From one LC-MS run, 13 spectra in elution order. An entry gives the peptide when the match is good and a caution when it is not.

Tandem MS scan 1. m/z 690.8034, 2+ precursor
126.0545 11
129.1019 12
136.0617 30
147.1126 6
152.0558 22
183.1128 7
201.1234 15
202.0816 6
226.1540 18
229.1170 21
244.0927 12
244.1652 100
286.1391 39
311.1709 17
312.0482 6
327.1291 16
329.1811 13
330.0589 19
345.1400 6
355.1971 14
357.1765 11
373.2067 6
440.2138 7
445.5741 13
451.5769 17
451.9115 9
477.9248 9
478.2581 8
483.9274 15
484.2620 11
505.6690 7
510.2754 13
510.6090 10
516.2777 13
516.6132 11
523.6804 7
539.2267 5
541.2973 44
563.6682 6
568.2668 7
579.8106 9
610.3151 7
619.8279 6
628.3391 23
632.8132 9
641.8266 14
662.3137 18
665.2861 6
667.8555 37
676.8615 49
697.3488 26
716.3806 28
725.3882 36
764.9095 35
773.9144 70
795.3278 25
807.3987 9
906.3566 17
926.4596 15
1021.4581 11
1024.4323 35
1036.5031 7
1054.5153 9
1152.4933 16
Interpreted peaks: y1+ +K 147.11, y2+ +P 244.17, y3+ +E 373.21, y5+ +PA 541.30, y7+ +SS[+79.9663] 795.33, y9+ +TQ 1024.43, y11+ +GA 1152.49, b2+ +ID 229.12, b3+ +G 286.14, b4+ +A 357.18, y1-H2O+ 129.10, y2-H2O+ 226.15, y3-H2O+ 355.20, y6-H3PO4+ 610.32, y7-H3PO4+ 697.35, y8-NH3+ 906.36, y9-H3PO4+ 926.46, y11-H3PO4+ 1054.52, b5-H2O+ 440.21, b6-H2O+ 568.27, a2+ 201.12, a4+ 329.18, int(DGA) 244.09, int(DGAT) 345.14
Potential peptides:
1. IDGATQSS[+79.9663]PAEPK [0.75]
2. IDGATQS[+79.9663]SPAEPK [0.25]

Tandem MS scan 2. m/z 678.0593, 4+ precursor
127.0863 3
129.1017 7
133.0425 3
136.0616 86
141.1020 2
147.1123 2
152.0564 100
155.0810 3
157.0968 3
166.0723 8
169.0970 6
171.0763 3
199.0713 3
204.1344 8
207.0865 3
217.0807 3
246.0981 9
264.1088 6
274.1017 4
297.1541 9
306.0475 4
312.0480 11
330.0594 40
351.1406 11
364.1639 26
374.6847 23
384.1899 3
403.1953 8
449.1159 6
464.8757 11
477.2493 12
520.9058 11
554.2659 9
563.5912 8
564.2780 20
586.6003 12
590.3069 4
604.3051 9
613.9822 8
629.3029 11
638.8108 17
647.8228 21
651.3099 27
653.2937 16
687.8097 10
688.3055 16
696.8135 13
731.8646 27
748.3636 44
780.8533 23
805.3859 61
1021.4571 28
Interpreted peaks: y1+ +K 147.11, y2+ +G 204.13, y3+ +C[+57.0215] 364.16, y4+ +L 477.25, y5+ +S 564.28, y6+ +S 651.31, y7+ +P 748.36, y7++ 374.68, y8+ +G 805.39, y8++ 403.20, y10+ +SE 1021.46, b4+ 449.12, b11++ 653.29, b12++ +S 696.81, b12+++ 464.88, b14++ +PA 780.85, b14+++ 520.91, b15+++ +Q 563.59, y1-H2O+ 129.10, b3-H2O+ 264.11, b4-H3PO4+ 351.14, b11-H3PO4++ 604.31, b12-H3PO4++ 647.82, b12-H2O++ 687.81, b14-H3PO4++ 731.86, int(GP-CO) 127.09, int(PA-CO) 141.10, int(GP) 155.08, int(PA) 169.10, int(SE-H2O) 199.07, int(SE) 217.08, int(SEG) 274.10, int(PAQ) 297.15, imm. C(cam) 133.04, b12-H2O++ M+1 688.31
Potential peptides:
1. GSHS[+79.9663]PQRPQLHSPAQSEGPSSLC[+57.0215]GK [0.70]
2. GS[+79.9663]HSPQRPQLHSPAQSEGPSSLC[+57.0215]GK [0.30]

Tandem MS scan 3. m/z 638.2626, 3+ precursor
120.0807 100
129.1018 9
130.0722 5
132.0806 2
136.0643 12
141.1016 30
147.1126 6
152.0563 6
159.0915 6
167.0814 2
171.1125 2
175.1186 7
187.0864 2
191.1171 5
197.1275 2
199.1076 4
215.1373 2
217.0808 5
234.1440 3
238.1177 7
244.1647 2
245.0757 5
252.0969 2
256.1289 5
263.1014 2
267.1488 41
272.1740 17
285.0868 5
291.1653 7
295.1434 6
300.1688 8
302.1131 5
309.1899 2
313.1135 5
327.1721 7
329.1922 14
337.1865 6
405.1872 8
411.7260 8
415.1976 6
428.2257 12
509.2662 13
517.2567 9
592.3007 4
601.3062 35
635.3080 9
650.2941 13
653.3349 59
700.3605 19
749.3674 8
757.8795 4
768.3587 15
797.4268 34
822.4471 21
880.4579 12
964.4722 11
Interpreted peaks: y1+ +K 147.11, y2+ +S 234.14, y3+ +G 291.17, y4+ +H 428.23, y6+ +PQ 653.33, y6++ 327.17, y7+ +D 768.36, b2+ +FF 295.14, y1-H2O+ 129.10, y10-H3PO4++ 517.26, a2+ 267.15, int(PV) 197.13, int(DE-CO) 217.08, int(DE) 245.08, int(FD) 263.10, imm. F 120.08
Potential peptides:
1. FFDENES[+79.9663]PVDPQHGSK [0.99]

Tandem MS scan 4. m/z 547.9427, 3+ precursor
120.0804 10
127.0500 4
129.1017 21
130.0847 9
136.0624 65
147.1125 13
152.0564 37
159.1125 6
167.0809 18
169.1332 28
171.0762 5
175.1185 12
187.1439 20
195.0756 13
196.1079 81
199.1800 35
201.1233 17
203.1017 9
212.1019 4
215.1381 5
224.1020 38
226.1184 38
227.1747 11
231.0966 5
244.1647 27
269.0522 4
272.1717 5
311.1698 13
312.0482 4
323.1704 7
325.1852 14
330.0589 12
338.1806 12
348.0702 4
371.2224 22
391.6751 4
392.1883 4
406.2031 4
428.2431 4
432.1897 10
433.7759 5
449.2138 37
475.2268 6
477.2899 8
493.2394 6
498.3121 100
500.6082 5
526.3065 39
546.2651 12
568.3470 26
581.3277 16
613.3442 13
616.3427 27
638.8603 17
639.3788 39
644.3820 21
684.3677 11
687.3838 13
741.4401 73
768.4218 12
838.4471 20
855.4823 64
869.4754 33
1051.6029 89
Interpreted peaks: y1+ +K 147.11, y5+ 644.38, y6+ +P 741.44, y6++ 371.22, y7+ +N 855.48, y7++ 428.24, y9+ +PV 1051.60, y9++ 526.31, y11++ +PQ 638.86, y12++ +P 687.38, b2+ +TS[+79.9663] 269.05, y1-H2O+ 129.10, y1-NH3+ 130.08, y7-NH3+ 838.45, b2-H3PO4+ 171.08, b5-H3PO4+ 493.24, int(PVN) 311.17, int(PPQ) 323.17, int(QPV) 325.19, imm. F 120.08
Potential peptides:
1. TS[+79.9663]PPQPVNPPRPFK [0.80]
2. T[+79.9663]SPPQPVNPPRPFK [0.15]

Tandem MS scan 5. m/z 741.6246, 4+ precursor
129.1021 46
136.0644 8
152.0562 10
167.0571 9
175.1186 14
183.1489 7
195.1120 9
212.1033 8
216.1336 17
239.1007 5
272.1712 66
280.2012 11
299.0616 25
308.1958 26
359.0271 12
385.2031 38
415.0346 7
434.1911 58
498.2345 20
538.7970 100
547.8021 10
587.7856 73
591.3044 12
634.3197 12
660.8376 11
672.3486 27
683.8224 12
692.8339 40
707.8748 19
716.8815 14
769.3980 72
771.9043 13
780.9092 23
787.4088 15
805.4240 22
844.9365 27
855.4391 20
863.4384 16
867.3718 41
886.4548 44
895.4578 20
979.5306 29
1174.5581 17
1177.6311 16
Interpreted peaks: y1+ +R 175.12, y2+ +P 272.17, y7+ 867.37, y7++ 434.19, y10+ +PPL 1174.56, y10++ 587.79, b10++ 538.80, b11+ +T 1177.63, b14++ +PAS 716.88, b15++ +Q 780.91, b16++ +Q 844.94, b17++ +T 895.46, y6-H3PO4+ 672.35, y7-H3PO4+ 769.40, y7-H3PO4++ 385.20, y9-H3PO4+ 979.53, b14-H2O++ 707.87, b15-H2O++ 771.90, b17-H2O++ 886.45, int(PP) 195.11, int(SK) 216.13, int(PPL) 308.20
Potential peptides:
1. VSKPSQLQAHTPASQQTPPLPPYAS[+79.9663]PR [0.90]

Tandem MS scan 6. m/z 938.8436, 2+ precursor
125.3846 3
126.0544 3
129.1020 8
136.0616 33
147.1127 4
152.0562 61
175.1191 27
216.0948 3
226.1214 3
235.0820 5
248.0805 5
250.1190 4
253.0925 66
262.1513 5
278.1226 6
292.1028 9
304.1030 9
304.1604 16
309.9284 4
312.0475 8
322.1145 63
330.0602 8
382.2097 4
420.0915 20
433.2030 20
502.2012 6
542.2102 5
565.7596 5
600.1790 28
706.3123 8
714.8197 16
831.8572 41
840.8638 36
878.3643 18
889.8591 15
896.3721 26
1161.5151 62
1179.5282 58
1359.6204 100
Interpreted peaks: y1+ +R 175.12, y2+ +E 304.16, y3+ +E 433.20, y7+ 896.37, y10+ +PSV 1179.53, b2+ +DH 253.09, b3+ +S[+79.9663] 420.09, y7-H2O+ 878.36, y10-H2O+ 1161.52, y12-H3PO4+ 1359.62, b2-H2O+ 235.08, b3-H3PO4+ 322.11, b5-H3PO4+ 600.18, parent-H3PO4++ 889.86
Potential peptides:
1. DHS[+79.9663]PT[+79.9663]PSVFNSDEER [0.85]
2. DHS[+79.9663]PTPS[+79.9663]VFNSDEER [0.05]

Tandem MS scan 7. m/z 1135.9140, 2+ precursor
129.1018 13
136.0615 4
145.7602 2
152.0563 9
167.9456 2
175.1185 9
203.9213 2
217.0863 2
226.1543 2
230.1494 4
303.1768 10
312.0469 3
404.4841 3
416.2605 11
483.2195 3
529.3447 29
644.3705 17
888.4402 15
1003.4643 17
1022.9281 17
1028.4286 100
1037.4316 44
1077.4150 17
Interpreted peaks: y1+ +R 175.12, y2+ +Q 303.18, y3+ +L 416.26, y4+ +L 529.34, y5+ +D 644.37, y7+ +ED 888.44, y8+ +D 1003.46, b2+ +KT 230.15
Potential peptides:
1. KTS[+79.9663]SDDES[+79.9663]EEDEDDLLQR [0.30]
2. KTSS[+79.9663]DDES[+79.9663]EEDEDDLLQR [0.30]
3. KTS[+79.9663]S[+79.9663]DDESEEDEDDLLQR [0.25]

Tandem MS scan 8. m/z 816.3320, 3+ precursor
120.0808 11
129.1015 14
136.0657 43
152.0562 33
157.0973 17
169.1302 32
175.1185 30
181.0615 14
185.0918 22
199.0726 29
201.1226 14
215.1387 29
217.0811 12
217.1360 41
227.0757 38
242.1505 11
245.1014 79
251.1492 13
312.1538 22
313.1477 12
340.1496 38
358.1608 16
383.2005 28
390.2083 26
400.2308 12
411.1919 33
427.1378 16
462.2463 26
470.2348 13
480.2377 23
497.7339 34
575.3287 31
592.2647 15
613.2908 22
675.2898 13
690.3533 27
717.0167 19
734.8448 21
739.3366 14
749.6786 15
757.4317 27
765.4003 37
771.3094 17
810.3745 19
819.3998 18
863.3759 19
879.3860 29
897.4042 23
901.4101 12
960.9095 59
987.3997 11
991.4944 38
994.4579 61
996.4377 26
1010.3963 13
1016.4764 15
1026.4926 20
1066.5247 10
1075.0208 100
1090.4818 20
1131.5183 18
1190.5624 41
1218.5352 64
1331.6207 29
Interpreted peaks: y1+ +R 175.12, y3+ +TW 462.25, y4+ +I 575.33, y5+ +D 690.35, y6+ +E 819.40, b3+ +EDL 358.16, b5+ +AY 592.26, y8-H3PO4+ 1016.48, y9-H3PO4+ 1131.52, y10-H3PO4+ 1218.54, y11-H3PO4+ 1331.62, y12-H3PO4++ 734.84, y14-H3PO4++ 879.39, y15-H3PO4++ 960.91, y16-H3PO4++ 996.44, b3-H2O+ 340.15, b4-H2O+ 411.19, a2+ 217.08, int(C[+57.0215]EH) 427.14
Potential peptides:
1. EDLAYC[+57.0215]EHLSDS[+79.9663]QEDITWR [0.98]

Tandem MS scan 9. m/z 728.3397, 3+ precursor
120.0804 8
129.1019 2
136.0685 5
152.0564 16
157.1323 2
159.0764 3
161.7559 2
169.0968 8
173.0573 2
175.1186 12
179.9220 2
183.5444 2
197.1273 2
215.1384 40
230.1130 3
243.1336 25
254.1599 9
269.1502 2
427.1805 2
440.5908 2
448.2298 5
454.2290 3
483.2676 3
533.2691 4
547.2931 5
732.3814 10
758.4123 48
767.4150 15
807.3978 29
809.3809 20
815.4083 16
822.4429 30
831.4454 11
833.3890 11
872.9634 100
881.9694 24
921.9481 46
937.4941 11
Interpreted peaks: y1+ +R 175.12, y3+ +SW 448.23, y4+ +V 547.29, y6+ +NA 732.38, b2+ +LE 243.13, y7-H3PO4+ 815.41, y14-H3PO4++ 767.42, y14-H2O++ 807.40, y16-H3PO4++ 831.45, y17-H3PO4++ 921.95, b5-H3PO4+ 454.23, a2+ 215.14
Potential peptides:
1. LET[+79.9663]GAPRPPATVT[+79.9663]NAVSWR [0.80]
2. LET[+79.9663]GAPRPPAT[+79.9663]VTNAVSWR [0.10]

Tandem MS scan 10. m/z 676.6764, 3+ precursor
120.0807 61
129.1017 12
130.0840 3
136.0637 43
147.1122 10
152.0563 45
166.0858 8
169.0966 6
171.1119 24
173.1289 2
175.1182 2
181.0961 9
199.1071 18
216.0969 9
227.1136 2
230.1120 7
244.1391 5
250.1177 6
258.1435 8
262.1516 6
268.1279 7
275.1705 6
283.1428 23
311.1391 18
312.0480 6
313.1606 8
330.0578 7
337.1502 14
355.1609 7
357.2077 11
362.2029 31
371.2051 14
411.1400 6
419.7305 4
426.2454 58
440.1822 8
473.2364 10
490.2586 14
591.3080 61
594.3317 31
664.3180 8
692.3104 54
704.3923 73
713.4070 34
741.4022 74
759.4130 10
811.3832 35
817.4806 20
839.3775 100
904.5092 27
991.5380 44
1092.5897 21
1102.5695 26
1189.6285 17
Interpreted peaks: y1+ +K 147.11, y2+ +Q 275.17, y3+ +S 362.20, y4+ +Q 490.26, y5+ +T 591.31, y6+ +L 704.39, y7+ +L 817.48, y8+ +S 904.51, y9+ +S 991.54, y10+ +T 1092.59, y11+ +P 1189.63, b2+ +SR 244.14, b3+ +S[+79.9663] 411.14, b5++ +LP 311.14, b6+ +A 692.31, b7+ +F 839.38, y1-H2O+ 129.10, y1-NH3+ 130.08, y2-NH3+ 258.14, y4-NH3+ 473.24, b2-NH3+ 227.11, b3-H3PO4+ 313.16, b4-H3PO4+ 426.25, b5-H3PO4++ 262.15, b6-H3PO4+ 594.33, b7-H3PO4+ 741.40, b7-H3PO4++ 371.21, b8-H3PO4++ 419.73, a6+ 664.32, a7+ 811.38, int(PA) 169.10, int(PT-CO) 171.11, int(PT-H2O) 181.10, int(PT) 199.11, int(QS) 216.10, int(TQ) 230.11, imm. F 120.08
Potential peptides:
1. SRS[+79.9663]LPAFPTSSLLTQSQK [0.98]

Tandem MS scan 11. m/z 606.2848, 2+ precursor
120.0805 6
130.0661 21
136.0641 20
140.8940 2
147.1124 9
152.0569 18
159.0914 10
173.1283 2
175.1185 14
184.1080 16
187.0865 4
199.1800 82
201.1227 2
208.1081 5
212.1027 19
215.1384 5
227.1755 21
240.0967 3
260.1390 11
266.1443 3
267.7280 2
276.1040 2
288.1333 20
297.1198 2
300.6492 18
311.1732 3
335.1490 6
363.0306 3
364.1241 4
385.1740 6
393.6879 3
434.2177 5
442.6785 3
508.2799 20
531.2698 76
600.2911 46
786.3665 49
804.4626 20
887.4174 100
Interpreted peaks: y1+ +R 175.12, y2+ +C[+57.0215] 335.15, y3+ +V 434.22, y4+ +P 531.27, y6++ +WS[+79.9663] 442.68, b2+ +LI 227.18, y5-H3PO4+ 600.29, y5-H3PO4++ 300.65, y6-H3PO4+ 786.37, y6-H3PO4++ 393.69, y7-H3PO4+ 887.42, a2+ 199.18, int(IT) 215.14, int(TW-CO) 260.14, int(TW) 288.13, int(S[+79.9663]PV) 364.12, imm. W 159.09
Potential peptides:
1. LITWS[+79.9663]PVC[+57.0215]R [0.98]

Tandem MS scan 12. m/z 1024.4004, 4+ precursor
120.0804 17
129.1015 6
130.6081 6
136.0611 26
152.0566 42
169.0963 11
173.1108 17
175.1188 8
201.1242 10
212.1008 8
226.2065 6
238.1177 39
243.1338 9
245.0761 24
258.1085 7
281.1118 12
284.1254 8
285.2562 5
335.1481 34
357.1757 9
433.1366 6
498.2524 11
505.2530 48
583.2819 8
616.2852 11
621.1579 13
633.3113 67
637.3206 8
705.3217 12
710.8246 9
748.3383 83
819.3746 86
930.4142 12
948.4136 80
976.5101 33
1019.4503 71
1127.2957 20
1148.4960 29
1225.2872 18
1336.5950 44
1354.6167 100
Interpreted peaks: y1+ +R 175.12, y2+ +C[+57.0215] 335.15, y4+ +GL 505.25, y5+ +Q 633.31, y6+ +D 748.34, y7+ +A 819.37, y8+ +E 948.41, y9+ +A 1019.45, y10+ +E 1148.50, b5+ 583.28, b12+ 1354.62, y5-NH3+ 616.29, y8-H2O+ 930.41, b12-H2O+ 1336.60, int(AP) 169.10, int(SL) 201.12, int(LE) 243.13, int(ED) 245.08, int(DPA) 284.13, int(GDEM) 433.14
Potential peptides:
1. EAPERPSLEDTEPSDS[+79.9663]GDEMMDPAS[+79.9663]LEAEADQGLC[+57.0215]R [0.20]
2. EAPERPSLEDTEPS[+79.9663]DSGDEMMDPAS[+79.9663]LEAEADQGLC[+57.0215]R [0.10]
3. EAPERPSLEDTEPS[+79.9663]DS[+79.9663]GDEMMDPASLEAEADQGLC[+57.0215]R [0.10]
4. EAPERPS[+79.9663]LEDTEPSDSGDEMMDPAS[+79.9663]LEAEADQGLC[+57.0215]R [0.10]

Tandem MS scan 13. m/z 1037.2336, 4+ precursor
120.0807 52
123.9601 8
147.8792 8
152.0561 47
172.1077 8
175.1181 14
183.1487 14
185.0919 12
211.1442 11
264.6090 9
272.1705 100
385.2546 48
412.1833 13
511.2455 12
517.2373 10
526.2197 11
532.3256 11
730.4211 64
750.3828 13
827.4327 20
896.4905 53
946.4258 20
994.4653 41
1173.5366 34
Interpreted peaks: y1+ +R 175.12, y2+ +P 272.17, y3+ +I 385.25, y4+ +F 532.33, y6+ +PT 730.42, y8+ +PS[+79.9663] 994.47, b9+ 946.43, y8-H3PO4+ 896.49, y14-H3PO4++ 750.38, int(PI-CO) 183.15, int(SP) 185.09, int(PI) 211.14, int(PDAQ) 412.18, int(PDAQV) 511.25, int(PSFGQ) 517.24, imm. F 120.08
Potential peptides:
1. SSFNPDAQVFVPIGSQDSSLSNSPSPSFGQSPS[+79.9663]PTFIPR [0.60]

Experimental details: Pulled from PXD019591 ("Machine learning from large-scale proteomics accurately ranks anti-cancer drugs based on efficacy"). The biological material was derived from Homo sapiens. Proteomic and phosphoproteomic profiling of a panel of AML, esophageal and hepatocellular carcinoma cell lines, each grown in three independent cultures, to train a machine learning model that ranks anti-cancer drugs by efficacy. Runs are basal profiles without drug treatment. Recorded for this sample: material: cancer cell line. For digestion, trypsin was used. The instrument used was Q Exactive Plus.